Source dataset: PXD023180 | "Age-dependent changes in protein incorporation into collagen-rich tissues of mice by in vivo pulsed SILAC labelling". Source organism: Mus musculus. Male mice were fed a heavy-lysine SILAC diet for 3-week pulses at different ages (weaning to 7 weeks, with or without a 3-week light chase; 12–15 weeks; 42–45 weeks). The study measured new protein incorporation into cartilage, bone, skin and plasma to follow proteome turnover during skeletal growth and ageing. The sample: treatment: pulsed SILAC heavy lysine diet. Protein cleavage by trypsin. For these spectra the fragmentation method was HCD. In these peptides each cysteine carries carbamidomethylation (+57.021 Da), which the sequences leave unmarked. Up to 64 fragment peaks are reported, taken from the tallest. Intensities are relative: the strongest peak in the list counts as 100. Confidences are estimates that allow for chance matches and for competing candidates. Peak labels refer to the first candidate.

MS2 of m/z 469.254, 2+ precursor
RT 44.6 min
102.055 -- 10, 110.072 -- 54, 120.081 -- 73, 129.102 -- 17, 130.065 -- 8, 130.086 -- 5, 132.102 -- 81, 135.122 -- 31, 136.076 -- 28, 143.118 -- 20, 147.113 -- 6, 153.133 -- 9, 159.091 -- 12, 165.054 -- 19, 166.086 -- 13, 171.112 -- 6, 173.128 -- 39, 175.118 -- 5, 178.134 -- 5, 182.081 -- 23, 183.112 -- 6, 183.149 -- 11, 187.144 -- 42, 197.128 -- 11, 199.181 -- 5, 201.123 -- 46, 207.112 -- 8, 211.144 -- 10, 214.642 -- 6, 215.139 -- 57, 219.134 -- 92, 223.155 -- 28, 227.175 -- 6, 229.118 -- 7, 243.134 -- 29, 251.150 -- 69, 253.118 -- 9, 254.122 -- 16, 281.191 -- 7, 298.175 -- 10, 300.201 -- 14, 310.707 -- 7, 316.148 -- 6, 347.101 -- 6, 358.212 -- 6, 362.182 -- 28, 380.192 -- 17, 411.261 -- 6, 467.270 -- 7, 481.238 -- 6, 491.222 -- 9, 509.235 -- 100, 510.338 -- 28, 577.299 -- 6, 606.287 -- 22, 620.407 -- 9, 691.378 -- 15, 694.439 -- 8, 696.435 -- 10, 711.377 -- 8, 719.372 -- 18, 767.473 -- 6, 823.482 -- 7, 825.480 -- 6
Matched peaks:
132.102 y1+ +L
219.134 y2+ +S
251.150 b2+ +HL
380.192 b3+ +E
509.235 b4+ +E
606.287 b5+ +P
719.372 b6+ +L
201.123 y2-H2O+
411.261 y4-H2O+
362.182 b3-H2O+
491.222 b4-H2O+
223.155 a2+
481.238 a4+
691.378 a6+
183.149 PL-CO internal
211.144 PL internal
215.139 LE-CO internal
243.134 LE internal
298.175 PLS internal
102.055 immonium E
110.072 immonium H
Possible identities:
1. HLEEPLSL (very high, 99%)
Formula: C42H68N10O14
Theoretical neutral mass: 936.4916 Da
Bond coverage: 6 of 7
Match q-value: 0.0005
Species: Mus musculus
Measured neutral mass: 936.493 Da